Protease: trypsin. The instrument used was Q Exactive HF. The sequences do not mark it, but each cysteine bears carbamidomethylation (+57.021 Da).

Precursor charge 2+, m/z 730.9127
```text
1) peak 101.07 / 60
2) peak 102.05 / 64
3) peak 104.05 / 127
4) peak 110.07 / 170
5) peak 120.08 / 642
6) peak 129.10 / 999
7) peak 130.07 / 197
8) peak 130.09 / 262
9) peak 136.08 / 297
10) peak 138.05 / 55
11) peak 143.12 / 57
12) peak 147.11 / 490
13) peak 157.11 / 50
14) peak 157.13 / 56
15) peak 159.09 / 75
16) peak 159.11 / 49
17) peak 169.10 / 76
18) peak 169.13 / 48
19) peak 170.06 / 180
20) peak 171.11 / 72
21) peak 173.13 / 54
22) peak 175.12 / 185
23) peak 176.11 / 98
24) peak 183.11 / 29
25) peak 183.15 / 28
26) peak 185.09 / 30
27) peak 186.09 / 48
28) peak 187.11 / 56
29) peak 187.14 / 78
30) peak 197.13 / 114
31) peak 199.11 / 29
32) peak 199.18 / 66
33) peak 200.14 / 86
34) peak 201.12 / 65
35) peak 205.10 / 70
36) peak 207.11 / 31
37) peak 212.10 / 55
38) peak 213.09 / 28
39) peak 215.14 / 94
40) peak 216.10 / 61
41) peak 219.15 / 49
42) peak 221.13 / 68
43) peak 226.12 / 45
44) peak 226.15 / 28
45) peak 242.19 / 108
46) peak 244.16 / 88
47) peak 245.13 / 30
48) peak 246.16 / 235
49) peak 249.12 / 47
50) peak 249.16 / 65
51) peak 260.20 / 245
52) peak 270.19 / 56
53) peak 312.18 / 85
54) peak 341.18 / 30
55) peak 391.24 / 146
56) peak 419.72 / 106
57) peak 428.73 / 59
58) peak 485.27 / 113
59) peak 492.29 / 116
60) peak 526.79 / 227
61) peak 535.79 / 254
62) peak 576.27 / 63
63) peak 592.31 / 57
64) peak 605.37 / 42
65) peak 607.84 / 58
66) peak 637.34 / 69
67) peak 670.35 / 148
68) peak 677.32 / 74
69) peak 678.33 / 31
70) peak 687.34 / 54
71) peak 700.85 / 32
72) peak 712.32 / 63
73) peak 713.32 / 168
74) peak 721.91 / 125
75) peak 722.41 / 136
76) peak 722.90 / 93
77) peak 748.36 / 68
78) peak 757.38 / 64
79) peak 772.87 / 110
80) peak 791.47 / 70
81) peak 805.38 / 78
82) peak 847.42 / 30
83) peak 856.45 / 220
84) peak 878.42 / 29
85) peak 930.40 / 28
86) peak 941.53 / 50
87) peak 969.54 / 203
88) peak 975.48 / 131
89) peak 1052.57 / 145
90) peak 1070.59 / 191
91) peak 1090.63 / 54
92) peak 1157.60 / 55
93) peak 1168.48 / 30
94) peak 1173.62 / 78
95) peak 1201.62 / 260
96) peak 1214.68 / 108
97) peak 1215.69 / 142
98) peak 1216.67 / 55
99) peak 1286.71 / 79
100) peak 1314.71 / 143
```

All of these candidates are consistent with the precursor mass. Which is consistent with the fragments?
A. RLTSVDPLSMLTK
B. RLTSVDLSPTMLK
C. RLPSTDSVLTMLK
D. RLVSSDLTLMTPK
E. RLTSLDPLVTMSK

Option: C; peptide: RLPSTDSVLTMLK. The counts of b and y ions that match are 6 for A, 11 for B, 17 for C, 4 for D and 3 for E.

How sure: firm
Marked peaks: 104.05: imm. M; 129.10: y1-H2O; 130.09: y1-NH3; 147.11: y1; 242.19: y2-H2O; 260.20: y2; 270.19: b2; 391.24: y3; 419.72: b8-H2O(2+); 428.73: b8(2+); 485.27: b9(2+); 492.29: y4; 526.79: b10-H2O(2+); 535.79: b10(2+); 592.31: b11-H2O(2+); 605.37: y5; 670.35: b6; 721.91: precursor-H2O(2+); 722.41: precursor-NH3(2+); 757.38: b7; 791.47: y7; 856.45: b8; 941.53: a9; 969.54: b9; 1052.57: b10-H2O; 1070.59: b10; 1173.62: y11-H2O; 1201.62: b11; 1286.71: y12-H2O; 1314.71: b12